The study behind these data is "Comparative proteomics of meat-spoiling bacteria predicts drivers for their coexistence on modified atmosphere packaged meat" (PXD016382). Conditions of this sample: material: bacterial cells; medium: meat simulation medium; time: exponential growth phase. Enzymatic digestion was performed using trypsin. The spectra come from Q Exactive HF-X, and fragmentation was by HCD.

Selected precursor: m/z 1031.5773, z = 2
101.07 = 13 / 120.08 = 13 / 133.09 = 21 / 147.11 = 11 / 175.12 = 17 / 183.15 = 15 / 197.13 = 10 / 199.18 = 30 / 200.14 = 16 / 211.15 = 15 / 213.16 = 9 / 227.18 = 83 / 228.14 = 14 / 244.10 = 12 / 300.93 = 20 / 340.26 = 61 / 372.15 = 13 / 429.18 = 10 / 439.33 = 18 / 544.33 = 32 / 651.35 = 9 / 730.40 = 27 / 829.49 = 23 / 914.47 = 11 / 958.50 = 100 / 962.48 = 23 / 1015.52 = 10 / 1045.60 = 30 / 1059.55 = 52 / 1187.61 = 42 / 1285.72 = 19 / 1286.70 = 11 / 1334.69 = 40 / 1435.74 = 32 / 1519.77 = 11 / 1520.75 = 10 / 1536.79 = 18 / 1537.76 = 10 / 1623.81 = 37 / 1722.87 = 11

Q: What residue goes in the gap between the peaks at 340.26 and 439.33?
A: The gap equals 99.07 and corresponds to valine (V), which has a residue mass of 99.07.

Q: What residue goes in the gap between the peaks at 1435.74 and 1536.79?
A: The match is threonine (T): gap 101.05, residue mass 101.05.

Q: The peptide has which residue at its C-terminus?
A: That is arginine (R).

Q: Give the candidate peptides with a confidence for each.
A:
1. IIIVSTTFQTPMWGNVVR, confident, 99%

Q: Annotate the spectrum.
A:
101.07  imm. Q
120.08  imm. F
175.12  y1
199.18  a2
213.16  internal-IV
227.18  b2
340.26  b3
439.33  b4
544.33  y5
958.50  y8
1059.55  y9
1187.61  y10
1334.69  y11
1435.74  y12
1519.77  y13-NH3
1536.79  y13
1623.81  y14
1722.87  y15

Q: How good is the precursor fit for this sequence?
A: By calculation the m/z is 1031.5613, which means an error of +15.5 ppm.